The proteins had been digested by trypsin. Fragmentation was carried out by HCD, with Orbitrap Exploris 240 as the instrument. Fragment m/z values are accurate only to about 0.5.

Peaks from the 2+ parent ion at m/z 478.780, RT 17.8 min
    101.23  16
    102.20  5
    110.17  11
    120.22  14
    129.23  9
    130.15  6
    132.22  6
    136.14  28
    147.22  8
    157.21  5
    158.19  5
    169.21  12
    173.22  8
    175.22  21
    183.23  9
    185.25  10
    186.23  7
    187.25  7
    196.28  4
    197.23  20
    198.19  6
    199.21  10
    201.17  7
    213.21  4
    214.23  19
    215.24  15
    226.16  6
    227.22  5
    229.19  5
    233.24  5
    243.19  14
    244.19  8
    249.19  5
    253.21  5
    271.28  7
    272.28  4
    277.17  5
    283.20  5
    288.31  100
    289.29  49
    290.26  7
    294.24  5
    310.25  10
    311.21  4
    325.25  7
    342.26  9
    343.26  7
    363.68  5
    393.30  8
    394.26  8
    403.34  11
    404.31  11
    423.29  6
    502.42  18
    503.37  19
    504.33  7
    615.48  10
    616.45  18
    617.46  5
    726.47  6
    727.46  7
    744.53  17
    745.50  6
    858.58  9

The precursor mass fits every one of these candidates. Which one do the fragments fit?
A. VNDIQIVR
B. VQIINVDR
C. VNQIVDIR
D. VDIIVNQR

It is C, VNQIVDIR. Number of matched b and y ions: 2 for A, 4 for B, 7 for C and 2 for D.

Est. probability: 99%
Peak annotations: 175.22 = y1, 288.31 = y2, 403.34 = y3, 502.42 = y4, 615.48 = y5, 214.23 = b2, 342.26 = b3, 157.21 = y1-18, 158.19 = y1-17, 271.28 = y2-17, 726.47 = y6-17, 196.28 = b2-18, 197.23 = b2-17, 325.25 = b3-17